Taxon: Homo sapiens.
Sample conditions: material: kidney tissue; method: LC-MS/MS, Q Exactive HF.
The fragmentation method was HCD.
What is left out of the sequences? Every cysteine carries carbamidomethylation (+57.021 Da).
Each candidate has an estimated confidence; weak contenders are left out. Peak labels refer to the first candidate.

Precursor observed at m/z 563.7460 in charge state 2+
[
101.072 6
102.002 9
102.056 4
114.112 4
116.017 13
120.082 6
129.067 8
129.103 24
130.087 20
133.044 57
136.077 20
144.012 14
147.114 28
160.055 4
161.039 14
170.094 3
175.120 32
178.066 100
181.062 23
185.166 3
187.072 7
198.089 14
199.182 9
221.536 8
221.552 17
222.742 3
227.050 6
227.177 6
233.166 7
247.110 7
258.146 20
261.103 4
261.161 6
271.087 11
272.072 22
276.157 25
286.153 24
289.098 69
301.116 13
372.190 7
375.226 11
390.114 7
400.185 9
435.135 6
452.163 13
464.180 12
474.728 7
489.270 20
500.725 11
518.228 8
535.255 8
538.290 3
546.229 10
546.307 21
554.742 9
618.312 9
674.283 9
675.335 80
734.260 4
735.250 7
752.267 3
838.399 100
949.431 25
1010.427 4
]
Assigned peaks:
147.11 y1+ +K
276.16 y2+ +E
375.23 y3+ +V
489.27 y4+ +N
618.31 y5+ +E
675.34 y6+ +G
838.40 y7+ +Y
289.10 b2+ +CQ
452.16 b3+ +Y
752.27 b6+ +GEN
129.10 y1-H2O+
130.09 y1-NH3+
258.15 y2-H2O+
949.43 y8-NH3+
474.73 y8-H2O++
271.09 b2-H2O+
272.07 b2-NH3+
435.14 b3-NH3+
734.26 b6-H2O+
735.25 b6-NH3+
133.04 a1+
261.10 a2+
554.74 parent-H2O++
187.07 internal GE
301.12 internal GEN
400.19 internal GENV
464.18 internal YGEN
101.07 immonium Q
102.06 immonium E
136.08 immonium Y
Putative peptide: CQYGENVEK, probability 99%
Chemical formula: C46H71N13O18S
Backbone bonds with an ion: 7 of 8
From protein: Nesprin-2 (SYNE2, Q8WXH0)
Neutral mass: 1125.477 Da
Residues the ladder does not order: C1-Q2